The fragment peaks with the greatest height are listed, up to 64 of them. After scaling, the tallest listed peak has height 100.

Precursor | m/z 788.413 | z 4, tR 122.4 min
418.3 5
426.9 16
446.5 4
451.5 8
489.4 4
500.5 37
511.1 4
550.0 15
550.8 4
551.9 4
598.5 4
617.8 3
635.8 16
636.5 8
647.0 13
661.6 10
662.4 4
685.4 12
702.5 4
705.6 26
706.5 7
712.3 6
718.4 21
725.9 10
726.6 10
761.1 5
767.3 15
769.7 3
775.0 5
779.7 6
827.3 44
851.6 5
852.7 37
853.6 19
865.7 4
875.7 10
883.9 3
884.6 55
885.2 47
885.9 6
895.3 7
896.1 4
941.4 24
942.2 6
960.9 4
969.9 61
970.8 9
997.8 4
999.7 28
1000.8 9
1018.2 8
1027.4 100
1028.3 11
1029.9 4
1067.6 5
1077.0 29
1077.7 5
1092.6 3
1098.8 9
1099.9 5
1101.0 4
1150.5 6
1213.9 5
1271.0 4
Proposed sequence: [TMTpro]-LASEFFVDGLDSDESTLEHFK[TMTpro]R
Confidence in the match: confident
Modifications: a TMTpro tag on the N-terminus and a TMTpro tag on K21; Theoretical neutral mass: 3149.6166 Da; Intensity explained: 73%; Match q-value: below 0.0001; Protein: Coiled-coil domain-containing protein 32 (CCDC32, Q9BV29); Protein's organism: Homo sapiens; Precursor neutral mass: 3149.623 Da; Order not shown by the fragments: S3-E4, S12-E14, S15-L17, H19-R22
Marked peaks:
418.3 5 b1
426.9 16 b5++
446.5 4 y4++
451.5 8 n/a
489.4 4 b2
500.5 37 b6++
511.1 4 y5++
550.0 15 b7++
550.8 4 n/a
551.9 4 n/a
598.5 4 n/a
617.8 3 n/a
635.8 16 n/a
636.5 8 n/a
647.0 13 y14+++
661.6 10 y8++
662.4 4 n/a
685.4 12 y15+++
702.5 4 n/a
705.6 26 b4
706.5 7 b4 13C
712.3 6 n/a
718.4 21 y16+++
725.9 10 n/a
726.6 10 n/a
761.1 5 n/a
767.3 15 y17+++
769.7 3 n/a
775.0 5 n/a
779.7 6 n/a
827.3 44 y11++
851.6 5 n/a
852.7 37 b5
853.6 19 b5 13C
865.7 4 n/a
875.7 10 y12-H2O++
883.9 3 n/a
884.6 55 y12++
885.2 47 n/a
885.9 6 n/a
895.3 7 n/a
896.1 4 n/a
941.4 24 y13++
942.2 6 n/a
960.9 4 n/a
969.9 61 y14++
970.8 9 n/a
997.8 4 n/a
999.7 28 b6
1000.8 9 b6 13C
1018.2 8 n/a
1027.4 100 y15++
1028.3 11 n/a
1029.9 4 n/a
1067.6 5 n/a
1077.0 29 y16++
1077.7 5 n/a
1092.6 3 n/a
1098.8 9 b7
1099.9 5 b7 13C
1101.0 4 n/a
1150.5 6 y17++
1213.9 5 b8
1271.0 4 b9

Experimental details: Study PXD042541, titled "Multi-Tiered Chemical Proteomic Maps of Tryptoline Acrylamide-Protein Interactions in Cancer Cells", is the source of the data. This sample is of Homo sapiens origin. Sample conditions: strain: Ramos; material: cells. Protease for the digest: trypsin. Fragmentation technique: CID. Fragment m/z values are accurate only to about 0.5.